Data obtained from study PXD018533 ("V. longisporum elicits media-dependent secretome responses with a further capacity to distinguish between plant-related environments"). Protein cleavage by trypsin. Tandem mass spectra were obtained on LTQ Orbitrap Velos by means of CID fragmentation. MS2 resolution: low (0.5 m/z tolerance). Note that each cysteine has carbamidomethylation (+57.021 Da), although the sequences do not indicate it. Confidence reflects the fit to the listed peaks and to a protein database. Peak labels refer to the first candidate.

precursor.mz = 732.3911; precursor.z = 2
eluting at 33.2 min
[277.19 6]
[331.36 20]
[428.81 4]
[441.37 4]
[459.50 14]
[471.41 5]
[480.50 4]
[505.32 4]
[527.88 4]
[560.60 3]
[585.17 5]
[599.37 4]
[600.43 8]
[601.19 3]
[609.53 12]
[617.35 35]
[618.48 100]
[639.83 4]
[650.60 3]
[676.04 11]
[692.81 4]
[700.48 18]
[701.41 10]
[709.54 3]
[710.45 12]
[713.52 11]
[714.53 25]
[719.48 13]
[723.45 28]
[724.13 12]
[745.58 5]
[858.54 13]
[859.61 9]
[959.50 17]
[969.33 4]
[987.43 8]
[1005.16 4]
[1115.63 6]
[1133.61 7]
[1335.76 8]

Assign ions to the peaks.
y3 +PSK (331.36) | y4 +K (459.50) | y5 +T (560.60) | y6 +G (617.35) | y7 +Q (745.58) | y8 +L (858.54) | y9 +T (959.50) | y9++ (480.50) | y11++ +FE (618.48) | y12++ +D (676.04) | b4 (505.32) | b6 +TL (719.48) | b10 (1133.61) | y4-H2O (441.37) | y6-H2O (599.37) | y6-NH3 (600.43) | y9-H2O++ (471.41) | y11-H2O++ (609.53) | b9-H2O (987.43) | b10-H2O (1115.63) | prec-H2O++ (723.45) | y8 isotope (859.61)

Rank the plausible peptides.
LDFETLQGTKPSK (prob. 0.99)

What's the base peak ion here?
That's y11++ at m/z 618.48, in other words the last 11 residues (FETLQGTKPSK), charge 2+.

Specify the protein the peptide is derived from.
1,3-beta-glucanosyltransferase (BN1723_011600, A0A0G4L8Z7), residues 1368 to 1380; the same sequence is also encoded elsewhere (other genes: 2).

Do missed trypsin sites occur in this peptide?
Missed sites: 0.